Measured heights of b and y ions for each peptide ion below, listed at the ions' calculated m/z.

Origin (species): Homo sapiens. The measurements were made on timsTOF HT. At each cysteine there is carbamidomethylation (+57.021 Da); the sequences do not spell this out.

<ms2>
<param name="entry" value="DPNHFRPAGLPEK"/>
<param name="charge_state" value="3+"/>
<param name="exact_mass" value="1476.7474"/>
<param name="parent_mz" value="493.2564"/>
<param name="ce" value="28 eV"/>
<peak_list>
  <peak mz="384.183" intensity="753" annotation="b6++"/>
  <peak mz="486.292" intensity="224" annotation="y4"/>
  <peak mz="507.790" intensity="999" annotation="y9++"/>
  <peak mz="553.281" intensity="775" annotation="b10++"/>
  <peak mz="601.807" intensity="384" annotation="b11++"/>
  <peak mz="666.328" intensity="500" annotation="b12++"/>
  <peak mz="711.404" intensity="680" annotation="y7"/>
  <peak mz="767.358" intensity="362" annotation="b6"/>
</peak_list>
</ms2>

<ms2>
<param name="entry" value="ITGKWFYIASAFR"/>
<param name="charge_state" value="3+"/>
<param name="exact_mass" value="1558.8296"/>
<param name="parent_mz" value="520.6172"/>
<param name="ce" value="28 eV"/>
<peak_list>
  <peak mz="400.255" intensity="256" annotation="b4"/>
  <peak mz="480.257" intensity="487" annotation="y4"/>
  <peak mz="551.294" intensity="410" annotation="y5"/>
  <peak mz="664.378" intensity="307" annotation="y6"/>
  <peak mz="673.356" intensity="512" annotation="y11++"/>
  <peak mz="723.880" intensity="999" annotation="y12++"/>
  <peak mz="733.403" intensity="410" annotation="b6"/>
  <peak mz="827.441" intensity="410" annotation="y7"/>
  <peak mz="896.466" intensity="623" annotation="b7"/>
  <peak mz="974.509" intensity="359" annotation="y8"/>
  <peak mz="1160.589" intensity="393" annotation="y9"/>
</peak_list>
</ms2>

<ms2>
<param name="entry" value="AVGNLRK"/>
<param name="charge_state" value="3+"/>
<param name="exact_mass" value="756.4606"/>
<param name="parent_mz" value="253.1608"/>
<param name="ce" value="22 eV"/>
<peak_list>
  <peak mz="208.653" intensity="465" annotation="y3++"/>
  <peak mz="265.674" intensity="356" annotation="y4++"/>
  <peak mz="294.185" intensity="202" annotation="y5++"/>
  <peak mz="303.214" intensity="280" annotation="y2"/>
  <peak mz="306.185" intensity="205" annotation="b6++"/>
  <peak mz="416.298" intensity="999" annotation="y3"/>
  <peak mz="530.341" intensity="226" annotation="y4"/>
  <peak mz="587.362" intensity="530" annotation="y5"/>
</peak_list>
</ms2>